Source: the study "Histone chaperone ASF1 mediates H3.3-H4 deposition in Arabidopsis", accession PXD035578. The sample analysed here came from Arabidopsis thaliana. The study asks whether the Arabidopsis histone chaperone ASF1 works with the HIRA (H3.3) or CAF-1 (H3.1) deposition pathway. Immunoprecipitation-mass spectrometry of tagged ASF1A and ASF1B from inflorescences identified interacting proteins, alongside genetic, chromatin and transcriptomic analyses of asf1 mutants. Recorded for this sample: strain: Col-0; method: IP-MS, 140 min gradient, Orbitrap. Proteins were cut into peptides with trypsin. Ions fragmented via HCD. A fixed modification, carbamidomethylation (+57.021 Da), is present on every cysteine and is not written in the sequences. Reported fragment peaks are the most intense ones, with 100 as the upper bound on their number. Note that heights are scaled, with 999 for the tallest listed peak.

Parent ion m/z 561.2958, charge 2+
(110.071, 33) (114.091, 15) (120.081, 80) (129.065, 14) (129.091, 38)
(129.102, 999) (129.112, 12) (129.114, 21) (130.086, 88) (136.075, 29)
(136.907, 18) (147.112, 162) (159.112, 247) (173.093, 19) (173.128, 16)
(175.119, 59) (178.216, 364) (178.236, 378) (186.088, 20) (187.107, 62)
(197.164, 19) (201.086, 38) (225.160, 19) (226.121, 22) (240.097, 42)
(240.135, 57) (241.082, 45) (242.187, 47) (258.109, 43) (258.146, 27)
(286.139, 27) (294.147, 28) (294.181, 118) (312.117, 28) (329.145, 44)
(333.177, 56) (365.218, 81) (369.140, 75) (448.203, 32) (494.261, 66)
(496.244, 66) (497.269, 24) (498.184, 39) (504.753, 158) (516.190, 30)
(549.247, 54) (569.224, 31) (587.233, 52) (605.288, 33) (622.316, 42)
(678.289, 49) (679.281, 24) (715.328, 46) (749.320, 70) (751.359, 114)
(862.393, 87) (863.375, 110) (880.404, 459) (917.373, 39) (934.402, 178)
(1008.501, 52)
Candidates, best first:
* LKEEQEAFK, 0.99
Molecular formula: C50H80N12O17
Explained intensity: 53%
Bonds covered: 8 of 8
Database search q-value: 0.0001
Neutral mass: 1120.577 Da
Residues the ladder does not order: none
Peak labels:
| m/z | ion |
|---|---|
| 129.102 | y1-18 |
| 880.404 | y7 |
| 147.112 | y1 |
| 504.753 | y8(2+) |
| 294.181 | y2 |
| 751.359 | y6 |
| 863.375 | y7-17 |
| 130.086 | y1-17 |
| 862.393 | y7-18 |
| 365.218 | y3 |
| 120.081 | immonium F |
| 494.261 | y4 |
| 496.244 | y8-17(2+) |
| 1008.501 | y8 |
| 242.187 | b2 |
| 329.145 | internal QEA |
| 622.316 | y5 |
| 605.288 | y5-17 |
| 516.190 | internal EEQE |
| 225.160 | b2-17 |